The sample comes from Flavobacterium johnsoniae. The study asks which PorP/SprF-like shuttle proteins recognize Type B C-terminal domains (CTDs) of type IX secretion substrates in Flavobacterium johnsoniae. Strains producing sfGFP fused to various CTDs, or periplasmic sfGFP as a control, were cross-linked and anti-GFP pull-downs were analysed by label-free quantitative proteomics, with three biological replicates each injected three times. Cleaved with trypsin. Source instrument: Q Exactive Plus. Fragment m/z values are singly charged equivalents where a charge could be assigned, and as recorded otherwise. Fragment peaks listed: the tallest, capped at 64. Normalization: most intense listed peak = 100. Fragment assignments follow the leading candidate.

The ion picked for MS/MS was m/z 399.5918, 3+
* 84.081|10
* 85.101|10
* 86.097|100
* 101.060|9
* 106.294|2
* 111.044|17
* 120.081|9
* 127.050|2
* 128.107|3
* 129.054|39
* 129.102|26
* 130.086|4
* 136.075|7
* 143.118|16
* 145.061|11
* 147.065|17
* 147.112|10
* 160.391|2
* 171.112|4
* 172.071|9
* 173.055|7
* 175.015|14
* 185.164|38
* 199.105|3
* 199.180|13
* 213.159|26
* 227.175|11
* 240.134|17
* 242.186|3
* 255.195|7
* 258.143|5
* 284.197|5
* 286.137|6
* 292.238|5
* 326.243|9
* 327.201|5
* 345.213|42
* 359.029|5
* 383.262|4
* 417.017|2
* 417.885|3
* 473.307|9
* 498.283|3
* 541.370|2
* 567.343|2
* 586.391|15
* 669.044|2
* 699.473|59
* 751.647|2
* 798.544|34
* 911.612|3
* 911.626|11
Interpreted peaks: y1 +K (147.112), y3 +PT (345.213), y4 +K (473.307), y5 +I (586.391), y6 +I (699.473), y7 +V (798.544), y8 +I (911.626), y10++ +GI (541.370), b2 +N(+0.98)G (173.055), b3 +I (286.137), y1-H2O (129.102), y1-NH3 (130.086), y3-H2O (327.201), a2 (145.061), a3 (258.143), GI-CO internal (143.118), GI internal (171.112), IV-CO internal (185.164), PT internal (199.105), II-CO internal (199.180), IV internal (213.159), II internal (227.175), IK internal (242.186), GII internal (284.197), IIV internal (326.243), GIIV internal (383.262), imm K-NH3 (84.081), imm L/I (86.097)
Putative peptide: N(+0.98)GIIVIIKPTK - 99%
Mods: deamidation on N1
Chemical formula: C56H101N13O15
Monoisotopic mass: 1195.7540 Da
Share of listed intensity explained: 71%
Bond coverage: 9 of 10
Observed mass: 1195.754 Da
Stretches of unproven order: P9-T10